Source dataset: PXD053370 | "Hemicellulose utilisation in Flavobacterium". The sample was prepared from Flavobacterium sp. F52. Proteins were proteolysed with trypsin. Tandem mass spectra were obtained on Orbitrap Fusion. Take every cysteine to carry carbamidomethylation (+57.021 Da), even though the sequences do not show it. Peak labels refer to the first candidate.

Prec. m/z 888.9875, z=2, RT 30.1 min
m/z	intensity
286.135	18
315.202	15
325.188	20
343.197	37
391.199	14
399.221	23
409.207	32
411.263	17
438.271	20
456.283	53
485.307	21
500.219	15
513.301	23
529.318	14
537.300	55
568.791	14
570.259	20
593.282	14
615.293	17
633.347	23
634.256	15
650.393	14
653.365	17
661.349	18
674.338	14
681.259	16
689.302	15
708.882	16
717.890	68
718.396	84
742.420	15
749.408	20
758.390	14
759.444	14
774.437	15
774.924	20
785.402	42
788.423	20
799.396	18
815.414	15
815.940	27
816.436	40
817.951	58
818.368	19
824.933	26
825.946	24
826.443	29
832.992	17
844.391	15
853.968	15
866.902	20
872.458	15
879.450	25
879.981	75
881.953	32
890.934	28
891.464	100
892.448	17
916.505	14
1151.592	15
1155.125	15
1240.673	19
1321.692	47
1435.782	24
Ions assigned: 409.207: y3, 537.300: y4, 650.393: y5, 1151.592: y9, 1321.692: y11, 661.349: y11++, 717.890: y12++, 774.437: y13++, 817.951: y14++, 343.197: b4, 456.283: b5, 513.301: b6, 1240.673: b12, 815.940: b15++, 391.199: y3-H2O, 708.882: y12-H2O++, 325.188: b4-H2O, 438.271: b5-H2O, 749.408: b14-H2O++, 315.202: a4, 485.307: a6, 879.981: parent-H2O++, 399.221: internal-IGID, 718.396: y12++ isotope, 816.436: b15++ isotope
Sequences that fit:
* AASIIGIDEEKIKFDK - 99%
Mods: none | Elemental formula: C80H133N19O26 | Calculated mass: 1775.9669 Da | Share of listed intensity explained: 50% | Bond coverage: 10 of 15 | Measured neutral mass: 1775.960 Da